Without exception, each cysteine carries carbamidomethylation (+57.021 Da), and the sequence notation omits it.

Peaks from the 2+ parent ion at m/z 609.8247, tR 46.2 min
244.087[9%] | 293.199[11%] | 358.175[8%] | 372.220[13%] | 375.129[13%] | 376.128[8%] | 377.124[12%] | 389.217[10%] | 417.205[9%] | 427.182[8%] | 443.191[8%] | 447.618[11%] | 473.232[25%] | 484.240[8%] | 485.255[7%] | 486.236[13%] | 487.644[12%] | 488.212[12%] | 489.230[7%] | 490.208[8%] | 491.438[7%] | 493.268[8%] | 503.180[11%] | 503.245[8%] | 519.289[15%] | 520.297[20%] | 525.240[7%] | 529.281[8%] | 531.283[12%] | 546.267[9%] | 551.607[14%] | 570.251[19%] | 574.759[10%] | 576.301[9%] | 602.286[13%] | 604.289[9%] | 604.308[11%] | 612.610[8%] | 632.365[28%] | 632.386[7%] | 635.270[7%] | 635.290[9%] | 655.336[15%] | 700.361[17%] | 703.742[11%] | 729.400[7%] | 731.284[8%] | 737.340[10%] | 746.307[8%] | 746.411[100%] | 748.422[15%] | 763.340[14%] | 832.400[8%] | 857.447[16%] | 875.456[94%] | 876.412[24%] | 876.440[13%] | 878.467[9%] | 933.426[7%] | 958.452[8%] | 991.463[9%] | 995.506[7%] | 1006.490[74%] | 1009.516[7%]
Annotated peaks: 372.220 y3, 519.289 y4, 632.365 y5, 746.411 y6, 875.456 y7, 1006.490 y8, 700.361 b6, 857.447 y7-H2O, 570.251 b5-NH3, 958.452 b8-NH3, 375.129 int(MEN), 488.212 int(LMEN)
ID: VLMENIFQPK
Chance of being right: 99%
PTMs: none
Calculated monoisotopic mass: 1217.6478 Da
Mass error: -10.6 ppm
Share of listed intensity explained: 44%
Stretches of unproven order: V1-L2, Q8-K10

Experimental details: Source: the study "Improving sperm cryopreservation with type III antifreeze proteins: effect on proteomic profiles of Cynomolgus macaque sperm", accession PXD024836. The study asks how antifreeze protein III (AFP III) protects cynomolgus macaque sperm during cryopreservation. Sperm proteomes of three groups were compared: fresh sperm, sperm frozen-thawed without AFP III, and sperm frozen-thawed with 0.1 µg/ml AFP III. Sample conditions: organism: Macaca fascicularis; material: sperm. The digesting enzyme was trypsin. Instrument for these spectra: timsTOF Pro.